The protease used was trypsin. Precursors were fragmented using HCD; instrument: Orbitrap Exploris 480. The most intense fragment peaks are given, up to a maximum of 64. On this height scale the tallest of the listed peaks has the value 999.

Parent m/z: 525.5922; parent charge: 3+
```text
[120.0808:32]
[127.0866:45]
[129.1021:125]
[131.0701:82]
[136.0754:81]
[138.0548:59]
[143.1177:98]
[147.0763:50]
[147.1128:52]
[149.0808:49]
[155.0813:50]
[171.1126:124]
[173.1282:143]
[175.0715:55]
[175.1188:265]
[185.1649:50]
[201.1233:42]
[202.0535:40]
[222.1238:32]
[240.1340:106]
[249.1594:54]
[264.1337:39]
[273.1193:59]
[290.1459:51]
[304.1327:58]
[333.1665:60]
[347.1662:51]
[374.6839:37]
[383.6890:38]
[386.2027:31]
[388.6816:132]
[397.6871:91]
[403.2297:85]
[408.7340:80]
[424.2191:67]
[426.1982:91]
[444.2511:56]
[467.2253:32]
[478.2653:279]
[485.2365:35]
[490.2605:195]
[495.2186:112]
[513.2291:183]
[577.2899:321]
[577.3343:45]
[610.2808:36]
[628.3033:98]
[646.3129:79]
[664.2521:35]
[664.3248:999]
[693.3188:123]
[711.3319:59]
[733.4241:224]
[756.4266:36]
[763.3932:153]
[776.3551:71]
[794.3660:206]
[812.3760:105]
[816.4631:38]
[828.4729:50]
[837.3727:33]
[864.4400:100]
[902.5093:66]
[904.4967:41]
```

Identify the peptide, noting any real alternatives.
[-17.0265]-QKGESPTTVSSSIDR
ID confidence: very high

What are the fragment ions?
147.0763: SS-CO internal
149.0808: b3++
173.1282: TV-CO internal
175.0715: SS internal
175.1188: y1
201.1233: TV internal
222.1238: b2-H2O
240.1340: b2
273.1193: y2-NH3
290.1459: y2
347.1662: b7-H2O++
386.2027: y3-NH3
397.6871: b8-H2O++
403.2297: y3
426.1982: b4
485.2365: a5
490.2605: y4
495.2186: b5-H2O
513.2291: b5
577.2899: y5
610.2808: b6
646.3129: y6-H2O
664.3248: y6
693.3188: b7-H2O
711.3319: b7
763.3932: y7
794.3660: b8-H2O
812.3760: b8
864.4400: y8